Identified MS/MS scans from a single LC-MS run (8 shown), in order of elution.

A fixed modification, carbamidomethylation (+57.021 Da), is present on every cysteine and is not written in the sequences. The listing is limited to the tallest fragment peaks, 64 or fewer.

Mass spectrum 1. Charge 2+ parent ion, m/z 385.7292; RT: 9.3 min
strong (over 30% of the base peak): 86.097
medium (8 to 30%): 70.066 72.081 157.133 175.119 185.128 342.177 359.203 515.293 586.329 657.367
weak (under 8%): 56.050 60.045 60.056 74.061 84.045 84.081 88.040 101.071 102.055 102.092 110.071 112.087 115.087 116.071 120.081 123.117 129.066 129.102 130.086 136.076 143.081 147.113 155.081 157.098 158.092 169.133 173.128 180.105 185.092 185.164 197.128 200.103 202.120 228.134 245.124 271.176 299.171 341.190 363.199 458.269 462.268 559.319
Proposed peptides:
* LAQVSPR	0.95
Peak identities: 175.119 y1, 359.203 y3, 458.269 y4, 586.329 y5, 657.367 y6, 185.128 b2, 158.092 y1-NH3, 341.190 y3-H2O, 342.177 y3-NH3, 157.133 a2, 157.098 int(SP-CO), 185.092 int(SP), 200.103 int(AQ), 228.134 int(QV), 299.171 int(AQV), 60.045 imm. S, 70.066 imm. P, 72.081 imm. V, 84.045 imm. Q-NH3, 86.097 imm. L/I, 101.071 imm. Q, 112.087 imm. R-NH3

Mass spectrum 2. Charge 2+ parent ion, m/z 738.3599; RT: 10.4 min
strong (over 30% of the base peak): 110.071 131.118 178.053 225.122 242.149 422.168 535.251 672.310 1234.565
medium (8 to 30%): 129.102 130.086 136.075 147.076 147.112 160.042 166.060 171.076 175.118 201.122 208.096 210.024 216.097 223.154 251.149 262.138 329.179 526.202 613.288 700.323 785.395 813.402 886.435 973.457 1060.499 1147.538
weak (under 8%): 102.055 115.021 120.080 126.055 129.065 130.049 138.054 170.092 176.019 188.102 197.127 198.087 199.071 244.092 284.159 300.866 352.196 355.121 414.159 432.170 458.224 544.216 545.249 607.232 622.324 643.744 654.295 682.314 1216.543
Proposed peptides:
* IQSSSSTIHLCDK	0.99
Peak identities: 147.112 y1, 262.138 y2, 422.168 y3, 535.251 y4, 672.310 y5, 785.395 y6, 886.435 y7, 1060.499 y9, 1147.538 y10, 1234.565 y11, 242.149 b2, 329.179 b3, 129.102 y1-H2O, 130.086 y1-NH3, 654.295 y5-H2O, 1216.543 y11-H2O, 225.122 b2-NH3, 188.102 int(QS-CO), 198.087 int(QS-H2O), 216.097 int(QS), 223.154 int(IH-CO), 251.149 int(IH), 352.196 int(TIH), 526.202 int(HLCD), 110.071 imm. H

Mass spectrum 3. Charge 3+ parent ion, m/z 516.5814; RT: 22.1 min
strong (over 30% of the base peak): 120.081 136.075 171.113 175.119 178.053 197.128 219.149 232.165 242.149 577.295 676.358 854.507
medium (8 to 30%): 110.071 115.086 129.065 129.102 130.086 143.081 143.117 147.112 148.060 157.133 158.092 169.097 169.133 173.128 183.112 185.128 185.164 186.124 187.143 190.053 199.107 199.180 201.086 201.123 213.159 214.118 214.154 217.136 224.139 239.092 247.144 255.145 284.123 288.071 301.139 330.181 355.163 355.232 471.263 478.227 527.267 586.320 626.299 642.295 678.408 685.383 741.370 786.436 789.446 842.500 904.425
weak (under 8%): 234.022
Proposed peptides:
* QLMAAEYVDSHQR	0.99
Peak identities: 175.119 y1, 527.267 y4, 642.295 y5, 741.370 y6, 904.425 y7, 242.149 b2, 158.092 y1-NH3, 224.139 b2-H2O, 626.299 b6-H2O, 214.154 a2, 110.071 imm. H, 136.075 imm. Y

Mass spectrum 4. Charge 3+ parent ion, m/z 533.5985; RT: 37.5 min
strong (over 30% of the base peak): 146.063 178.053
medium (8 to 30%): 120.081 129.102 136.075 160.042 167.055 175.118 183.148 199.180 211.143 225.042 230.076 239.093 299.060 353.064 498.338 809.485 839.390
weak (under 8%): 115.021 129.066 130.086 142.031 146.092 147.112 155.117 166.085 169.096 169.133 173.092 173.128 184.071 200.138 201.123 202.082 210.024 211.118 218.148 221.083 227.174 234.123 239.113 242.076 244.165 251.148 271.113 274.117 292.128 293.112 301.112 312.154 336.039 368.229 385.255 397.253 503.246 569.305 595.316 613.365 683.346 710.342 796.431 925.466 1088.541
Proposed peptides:
* NDAPLYEINGDHLK	0.90
Peak identities: 147.112 y1, 397.253 y3, 569.305 y5, 683.346 y6, 796.431 y7, 925.466 y8, 1088.541 y9, 230.076 b2, 301.112 b3, 129.102 y1-H2O, 130.086 y1-NH3, 202.082 a2, 136.075 imm. Y
Looks chimeric with: QQPVDIPLR (2+), giving 175.118 y1, 385.255 y3, 498.338 y4, 613.365 y5, 809.485 y7

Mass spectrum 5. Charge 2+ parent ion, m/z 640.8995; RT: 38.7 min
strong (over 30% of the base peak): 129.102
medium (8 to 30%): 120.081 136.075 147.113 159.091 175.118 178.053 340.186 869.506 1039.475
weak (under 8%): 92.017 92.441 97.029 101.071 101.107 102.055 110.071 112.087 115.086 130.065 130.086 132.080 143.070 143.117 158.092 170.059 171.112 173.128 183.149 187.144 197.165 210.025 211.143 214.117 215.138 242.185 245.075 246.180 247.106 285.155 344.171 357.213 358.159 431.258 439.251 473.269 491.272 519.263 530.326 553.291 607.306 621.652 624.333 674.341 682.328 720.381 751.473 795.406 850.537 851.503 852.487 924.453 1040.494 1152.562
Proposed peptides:
* LGLKPLEVNAVK	0.90
Peak identities: 147.113 y1, 246.180 y2, 431.258 y4, 530.326 y5, 869.506 y8, 171.112 b2, 751.473 b7, 850.537 b8, 129.102 y1-H2O, 130.086 y1-NH3, 851.503 y8-H2O, 852.487 y8-NH3, 143.117 a2, 101.107 imm. K, 102.055 imm. E
Looks chimeric with: KLDELYGTWR (2+), giving 175.118 y1, 242.185 b2, 357.213 b3, 519.263 y4, 682.328 y5, 795.406 y6, 924.453 y7, 1039.475 y8, 1152.562 y9

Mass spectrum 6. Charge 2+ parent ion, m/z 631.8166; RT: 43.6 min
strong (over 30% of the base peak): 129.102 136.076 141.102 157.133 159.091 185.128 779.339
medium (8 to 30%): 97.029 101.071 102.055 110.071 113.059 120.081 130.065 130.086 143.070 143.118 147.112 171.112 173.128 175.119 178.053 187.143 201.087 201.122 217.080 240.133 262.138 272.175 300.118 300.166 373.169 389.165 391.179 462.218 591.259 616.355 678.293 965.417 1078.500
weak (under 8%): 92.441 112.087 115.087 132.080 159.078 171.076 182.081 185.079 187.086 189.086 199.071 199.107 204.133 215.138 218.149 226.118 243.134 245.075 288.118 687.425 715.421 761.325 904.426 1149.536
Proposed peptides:
* IALWTSEAEDK	0.99
Peak identities: 147.112 y1, 262.138 y2, 391.179 y3, 462.218 y4, 591.259 y5, 678.293 y6, 779.339 y7, 965.417 y8, 1078.500 y9, 1149.536 y10, 185.128 b2, 129.102 y1-H2O, 130.086 y1-NH3, 373.169 y3-H2O, 761.325 y7-H2O, 157.133 a2, 171.076 int(TS-H2O), 189.086 int(TS), 199.071 int(SE-H2O), 201.087 int(EA), 217.080 int(SE), 245.075 int(ED), 288.118 int(SEA), 389.165 int(TSEA), 102.055 imm. E, 159.091 imm. W

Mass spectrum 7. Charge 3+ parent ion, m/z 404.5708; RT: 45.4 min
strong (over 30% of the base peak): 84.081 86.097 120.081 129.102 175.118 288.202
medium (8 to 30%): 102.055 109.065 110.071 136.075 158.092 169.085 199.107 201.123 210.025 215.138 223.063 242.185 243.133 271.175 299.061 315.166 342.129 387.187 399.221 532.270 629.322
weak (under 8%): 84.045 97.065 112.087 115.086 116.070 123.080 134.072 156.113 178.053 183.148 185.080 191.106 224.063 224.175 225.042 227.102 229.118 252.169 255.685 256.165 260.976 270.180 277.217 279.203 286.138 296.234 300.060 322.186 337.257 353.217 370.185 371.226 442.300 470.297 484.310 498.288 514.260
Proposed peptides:
* IKLEVPEDLR	0.98
Peak identities: 175.118 y1, 288.202 y2, 532.270 y4, 629.322 y5, 315.166 y5^2+, 242.185 b2, 484.310 b4, 158.092 y1-NH3, 271.175 y2-NH3, 514.260 y4-H2O, 224.175 b2-H2O, 337.257 b3-H2O, 199.107 int(PE-CO), 201.123 int(EV-CO), 215.138 int(LE-CO), 227.102 int(PE), 229.118 int(EV), 243.133 int(LE), 342.129 int(PED), 353.217 int(KLE-H2O), 371.226 int(KLE), 470.297 int(KLEV), 84.045 imm. E-H2O, 84.081 imm. K-NH3, 86.097 imm. L/I, 102.055 imm. E, 112.087 imm. R-NH3

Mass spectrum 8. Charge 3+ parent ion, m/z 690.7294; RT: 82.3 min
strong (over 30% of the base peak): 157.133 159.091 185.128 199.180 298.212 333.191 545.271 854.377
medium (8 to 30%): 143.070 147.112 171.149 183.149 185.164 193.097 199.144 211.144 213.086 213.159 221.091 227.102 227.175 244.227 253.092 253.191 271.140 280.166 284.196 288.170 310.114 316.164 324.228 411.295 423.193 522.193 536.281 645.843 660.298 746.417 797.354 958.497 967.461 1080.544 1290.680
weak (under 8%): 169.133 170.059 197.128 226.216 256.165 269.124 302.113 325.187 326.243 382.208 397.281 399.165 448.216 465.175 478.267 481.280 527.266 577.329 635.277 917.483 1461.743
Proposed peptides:
* ALLIVVGNPLLLGHDPDWK	0.99
Peak identities: 147.112 y1, 333.191 y2, 448.216 y3, 545.271 y4, 660.298 y5, 797.354 y6, 854.377 y7, 967.461 y8, 1080.544 y9, 1290.680 y11, 645.843 y11^2+, 1461.743 y13, 185.128 b2, 298.212 b3, 411.295 b4, 316.164 y2-NH3, 157.133 a2, 171.149 int(VV-CO), 183.149 int(PL-CO), 185.164 int(IV-CO), 199.144 int(VV), 199.180 int(LL-CO), 211.144 int(PL), 213.086 int(DP), 213.159 int(IV), 227.175 int(LL), 253.092 int(HD), 256.165 int(VVG), 269.124 int(GNP), 271.140 int(VGN), 284.196 int(LLG), 302.113 int(DW), 310.114 int(GHD), 324.228 int(PLL), 325.187 int(NPL), 326.243 int(LIV), 382.208 int(GNPL), 397.281 int(LLLG), 399.165 int(PDW), 159.091 imm. W

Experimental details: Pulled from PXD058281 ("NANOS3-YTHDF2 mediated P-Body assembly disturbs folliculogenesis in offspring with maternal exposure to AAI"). Biological source: Mus musculus. Proteins were proteolysed with trypsin. For these measurements the instrument was Q Exactive HF and fragmentation was done by HCD.